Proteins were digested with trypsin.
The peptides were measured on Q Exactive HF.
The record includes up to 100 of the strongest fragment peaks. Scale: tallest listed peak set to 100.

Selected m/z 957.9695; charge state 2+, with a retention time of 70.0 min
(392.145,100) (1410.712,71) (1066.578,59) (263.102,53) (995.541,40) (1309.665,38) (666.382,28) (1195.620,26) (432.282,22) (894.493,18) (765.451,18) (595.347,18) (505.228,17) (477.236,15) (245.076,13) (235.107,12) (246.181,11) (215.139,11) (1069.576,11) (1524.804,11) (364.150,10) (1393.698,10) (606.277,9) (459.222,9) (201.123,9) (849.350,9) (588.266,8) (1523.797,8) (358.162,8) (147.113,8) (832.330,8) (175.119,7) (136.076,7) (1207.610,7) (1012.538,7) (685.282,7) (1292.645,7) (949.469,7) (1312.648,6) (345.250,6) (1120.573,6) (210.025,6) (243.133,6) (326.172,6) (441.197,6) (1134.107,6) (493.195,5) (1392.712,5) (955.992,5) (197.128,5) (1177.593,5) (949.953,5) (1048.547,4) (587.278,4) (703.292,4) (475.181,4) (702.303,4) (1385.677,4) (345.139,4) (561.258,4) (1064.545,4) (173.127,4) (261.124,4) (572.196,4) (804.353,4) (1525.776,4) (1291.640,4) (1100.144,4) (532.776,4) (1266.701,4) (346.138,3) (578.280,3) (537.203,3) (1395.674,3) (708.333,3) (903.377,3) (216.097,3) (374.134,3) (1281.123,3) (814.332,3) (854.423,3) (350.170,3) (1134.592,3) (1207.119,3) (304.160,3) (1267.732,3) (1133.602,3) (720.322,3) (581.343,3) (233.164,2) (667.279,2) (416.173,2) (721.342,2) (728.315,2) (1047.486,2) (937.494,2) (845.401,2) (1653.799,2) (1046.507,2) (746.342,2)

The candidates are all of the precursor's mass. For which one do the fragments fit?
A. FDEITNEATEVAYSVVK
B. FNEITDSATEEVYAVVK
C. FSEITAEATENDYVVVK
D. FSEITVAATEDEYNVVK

A = FDEITNEATEVAYSVVK. Matched b and y fragment ions: 19 for A, 7 for B, 7 for C and 7 for D.

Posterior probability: 0.99
Peak assignments: 147.113: y1, 246.181: y2, 345.250: y3, 432.282: y4, 595.347: y5, 666.382: y6, 765.451: y7, 894.493: y8, 995.541: y9, 1066.578: y10, 1195.620: y11, 1309.665: y12, 1410.712: y13, 1523.797: y14, 263.102: b2, 392.145: b3, 505.228: b4, 606.277: b5, 720.322: b6, 1292.645: y12-NH3, 1392.712: y13-H2O, 374.134: b3-H2O, 588.266: b5-H2O, 702.303: b6-H2O, 703.292: b6-NH3, 832.330: b7-NH3, 903.377: b8-NH3, 235.107: a2, 364.150: a3, 477.236: a4, 578.280: a5, 197.128: int IT-H2O, 215.139: int IT, 216.097: int TN, 243.133: int EI, 245.076: int DE, 345.139: int TNE, 350.170: int YSV, 358.162: int DEI, 136.076: imm. Y, 1524.804: y14 M+1